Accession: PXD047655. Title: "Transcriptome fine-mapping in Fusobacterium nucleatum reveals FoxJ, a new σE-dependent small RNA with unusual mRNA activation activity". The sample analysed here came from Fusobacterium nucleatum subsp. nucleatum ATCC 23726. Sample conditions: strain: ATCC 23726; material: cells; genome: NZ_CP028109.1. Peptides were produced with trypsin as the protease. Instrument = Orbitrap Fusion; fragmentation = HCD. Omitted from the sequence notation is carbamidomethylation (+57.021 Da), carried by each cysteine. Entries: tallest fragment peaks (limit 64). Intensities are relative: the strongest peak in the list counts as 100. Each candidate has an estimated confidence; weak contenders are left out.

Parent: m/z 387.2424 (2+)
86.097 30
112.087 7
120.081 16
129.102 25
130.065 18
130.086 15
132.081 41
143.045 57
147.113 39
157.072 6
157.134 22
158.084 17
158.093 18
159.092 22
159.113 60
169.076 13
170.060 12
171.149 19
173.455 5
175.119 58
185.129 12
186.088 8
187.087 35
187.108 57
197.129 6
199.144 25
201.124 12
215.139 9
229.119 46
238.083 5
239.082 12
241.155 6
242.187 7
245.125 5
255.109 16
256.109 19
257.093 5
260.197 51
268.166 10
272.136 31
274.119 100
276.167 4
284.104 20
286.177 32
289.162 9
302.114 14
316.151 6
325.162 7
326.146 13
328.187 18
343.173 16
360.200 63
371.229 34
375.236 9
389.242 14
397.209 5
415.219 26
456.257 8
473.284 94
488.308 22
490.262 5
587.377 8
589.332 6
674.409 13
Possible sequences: {"VSVVEIK": 0.99}
Mods: none | Molecular formula: C35H64N8O11 | Monoisotopic mass: 772.4695 Da | Error: +1.0 ppm | Order taken from the database: none
Peak annotations:
147.113: y1
260.197: y2
389.242: y3
488.308: y4
587.377: y5
674.409: y6
187.108: b2
286.177: b3
129.102: y1-H2O
130.086: y1-NH3
242.187: y2-H2O
371.229: y3-H2O
268.166: b3-H2O
159.113: a2
328.187: internal VVE
415.219: internal SVVE
86.097: immonium L/I